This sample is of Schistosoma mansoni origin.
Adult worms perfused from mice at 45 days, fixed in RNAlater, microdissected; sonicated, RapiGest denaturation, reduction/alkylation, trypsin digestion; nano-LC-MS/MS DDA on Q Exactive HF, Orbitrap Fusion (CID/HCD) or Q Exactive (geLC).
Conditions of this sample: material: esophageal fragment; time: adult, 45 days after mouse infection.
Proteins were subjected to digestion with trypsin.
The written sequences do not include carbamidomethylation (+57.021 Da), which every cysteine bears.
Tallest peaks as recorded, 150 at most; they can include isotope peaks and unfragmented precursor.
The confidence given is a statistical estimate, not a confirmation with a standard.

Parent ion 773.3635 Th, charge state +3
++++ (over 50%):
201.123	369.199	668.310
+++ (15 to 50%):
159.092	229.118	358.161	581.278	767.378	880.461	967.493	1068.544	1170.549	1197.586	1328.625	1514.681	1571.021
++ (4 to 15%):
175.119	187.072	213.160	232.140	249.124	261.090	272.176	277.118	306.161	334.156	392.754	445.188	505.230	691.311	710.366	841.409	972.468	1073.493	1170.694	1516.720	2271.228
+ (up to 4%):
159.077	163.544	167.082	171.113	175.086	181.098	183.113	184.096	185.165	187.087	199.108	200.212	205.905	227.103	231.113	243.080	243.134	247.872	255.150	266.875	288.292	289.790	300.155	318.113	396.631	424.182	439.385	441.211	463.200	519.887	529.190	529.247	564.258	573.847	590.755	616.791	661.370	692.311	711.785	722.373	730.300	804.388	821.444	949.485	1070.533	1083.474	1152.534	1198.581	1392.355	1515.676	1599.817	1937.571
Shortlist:
1) DIEFWLGEMETSLVSPDHGR (prob. 99%)
Formula: C102H152N26O34S | Monoisotopic mass: 2317.0685 Da | Precursor error: +0.1 ppm | Share of listed intensity explained: 72% | Backbone bonds with an ion: 16 of 19 | From protein: Spectrin alpha chain (A0A5K4F8H0) | Organism: Schistosoma mansoni | Measured neutral mass: 2317.069 Da | Residues whose order the peaks leave open: D1-I2, G7-E8, P16-D17
Ions assigned:
* 159.077 = int. GE-CO
* 159.092 = immonium W
* 171.113 = int. LG
* 175.119 = y1
* 187.072 = int. GE
* 201.123 = a2
* 229.118 = b2
* 232.140 = y2
* 243.080 = int. EM-H2O
* 243.134 = int. IE
* 249.124 = int. EF-CO
* 261.090 = int. EM
* 277.118 = int. EF
* 300.155 = int. LGE
* 306.161 = int. FW-CO
* 318.113 = int. GEM
* 334.156 = int. FW
* 358.161 = b3
* 369.199 = y3
* 445.188 = int. EFW-H2O
* 463.200 = int. EFW
* 505.230 = b4
* 581.278 = y5
* 668.310 = y6
* 691.311 = b5
* 692.311 = b5 13C
* 767.378 = y7
* 804.388 = b6
* 880.461 = y8
* 949.485 = y9-H2O
* 967.493 = y9
* 1068.544 = y10
* 1197.586 = y11
* 1198.581 = y11 13C
* 1328.625 = y12
* 1514.681 = y14
* 1515.676 = y14 13C
Probable second peptide in the scan: IVLGPEELTVVPTMMYCVIR, charge 3, m/z 774.08; its peaks: b2 213.160, y5 710.366, y6 841.409, y8 1073.493, y9 1170.549